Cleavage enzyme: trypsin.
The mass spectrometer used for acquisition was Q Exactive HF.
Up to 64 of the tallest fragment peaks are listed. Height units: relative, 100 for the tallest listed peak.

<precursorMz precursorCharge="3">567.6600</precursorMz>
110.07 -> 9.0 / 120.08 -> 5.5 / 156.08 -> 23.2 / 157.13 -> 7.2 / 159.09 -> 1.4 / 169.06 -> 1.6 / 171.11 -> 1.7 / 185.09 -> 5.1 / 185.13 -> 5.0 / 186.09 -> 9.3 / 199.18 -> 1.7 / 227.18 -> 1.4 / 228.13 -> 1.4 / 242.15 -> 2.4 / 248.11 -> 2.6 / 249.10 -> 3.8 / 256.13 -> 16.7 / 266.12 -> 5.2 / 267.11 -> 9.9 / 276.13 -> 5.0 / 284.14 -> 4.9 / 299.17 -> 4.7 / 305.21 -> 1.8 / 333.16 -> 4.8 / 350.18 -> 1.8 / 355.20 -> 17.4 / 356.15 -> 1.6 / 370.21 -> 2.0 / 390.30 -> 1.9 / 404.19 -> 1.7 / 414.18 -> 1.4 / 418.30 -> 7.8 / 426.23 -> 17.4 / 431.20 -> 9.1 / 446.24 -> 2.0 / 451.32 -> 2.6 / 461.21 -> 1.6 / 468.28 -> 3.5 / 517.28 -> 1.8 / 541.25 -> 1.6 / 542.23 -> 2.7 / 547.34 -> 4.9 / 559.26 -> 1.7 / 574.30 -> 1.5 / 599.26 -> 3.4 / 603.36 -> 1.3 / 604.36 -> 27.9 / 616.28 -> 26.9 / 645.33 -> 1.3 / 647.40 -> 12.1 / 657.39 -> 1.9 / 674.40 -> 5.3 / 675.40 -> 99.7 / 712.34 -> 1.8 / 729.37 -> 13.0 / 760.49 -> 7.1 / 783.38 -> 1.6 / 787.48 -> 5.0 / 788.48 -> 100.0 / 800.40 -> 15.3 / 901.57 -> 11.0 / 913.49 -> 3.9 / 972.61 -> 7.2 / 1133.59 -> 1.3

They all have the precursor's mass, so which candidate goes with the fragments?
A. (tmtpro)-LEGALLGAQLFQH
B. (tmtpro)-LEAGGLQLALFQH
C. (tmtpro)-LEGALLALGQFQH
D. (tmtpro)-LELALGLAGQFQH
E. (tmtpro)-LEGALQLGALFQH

Select C ((tmtpro)-LEGALLALGQFQH). Matching the b and y ions to the spectrum gives 11 for A, 6 for B, 15 for C, 9 for D and 9 for E.

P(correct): 0.99
Identified fragments: 788.48: b5, 675.40: b4, 604.36: b3, 616.28: y5, 156.08: y1, 800.40: y7, 729.37: y6, 647.40: a4, 901.57: b6, 267.11: y2-NH3, 186.09: int GQ, 431.20: y3, 110.07: imm. H, 418.30: b1, 972.61: b7, 157.13: int AL-CO, 760.49: a5, 120.08: imm. F, 266.12: y2-H2O, 276.13: int QF, 185.13: int AL, 547.34: b2, 284.14: y2, 333.16: int GQF, 299.17: int LGQ, 913.49: y8, 599.26: y5-NH3, 542.23: y4-NH3, 242.15: int GAL, 446.24: int LGQF, 370.21: int ALGQ, 390.30: a1, 657.39: b4-H2O, 712.34: y6-NH3, 305.21: intact tag, 559.26: y4, 171.11: int LG, 404.19: int QFQ, 199.18: int LL-CO, 541.25: y4-H2O, 461.21: int GQFQ, 783.38: y7-NH3, 227.18: int LL, 414.18: y3-NH3